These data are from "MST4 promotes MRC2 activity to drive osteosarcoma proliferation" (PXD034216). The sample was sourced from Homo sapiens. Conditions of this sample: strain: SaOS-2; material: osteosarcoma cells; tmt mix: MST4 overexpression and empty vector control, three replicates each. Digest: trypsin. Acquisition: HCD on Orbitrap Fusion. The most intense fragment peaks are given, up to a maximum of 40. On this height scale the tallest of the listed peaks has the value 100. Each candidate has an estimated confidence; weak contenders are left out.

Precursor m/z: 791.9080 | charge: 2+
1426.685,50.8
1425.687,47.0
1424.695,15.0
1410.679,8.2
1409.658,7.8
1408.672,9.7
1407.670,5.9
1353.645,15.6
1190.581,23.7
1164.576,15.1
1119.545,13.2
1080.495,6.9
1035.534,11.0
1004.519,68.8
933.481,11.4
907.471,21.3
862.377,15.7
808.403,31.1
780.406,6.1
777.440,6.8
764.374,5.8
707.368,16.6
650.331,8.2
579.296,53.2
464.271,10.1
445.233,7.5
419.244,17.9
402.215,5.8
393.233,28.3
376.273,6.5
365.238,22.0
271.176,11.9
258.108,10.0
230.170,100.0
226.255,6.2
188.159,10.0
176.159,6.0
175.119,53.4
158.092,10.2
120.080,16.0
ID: (tmt)-YADAGTVQEMLR (99%)
PTMs: a TMT 6/10/11-plex tag on the N-terminus; Formula: C65[13C]4H112N17[15N]O22S; Matched intensity: 67%; Backbone bonds with an ion: 9 of 11; From protein: Conserved oligomeric Golgi complex subunit 1 (COG1, Q8WTW3); Residues: 560-571; Protein's organism: Homo sapiens; Neutral mass: 1581.801 Da
Peak identities: {"y1-NH3": 158.092, "y1": 175.119, "intact tag": 230.170, "int QE": 258.108, "y2-NH3": 271.176, "a1": 365.238, "b1": 393.233, "y3-NH3": 402.215, "y3": 419.244, "b2": 464.271, "b3": 579.296, "b4": 650.331, "a6": 780.406, "b6": 808.403, "b7": 907.471, "y8": 933.481, "y9": 1004.519, "b8": 1035.534, "y10": 1119.545, "b9": 1164.576, "y11": 1190.581}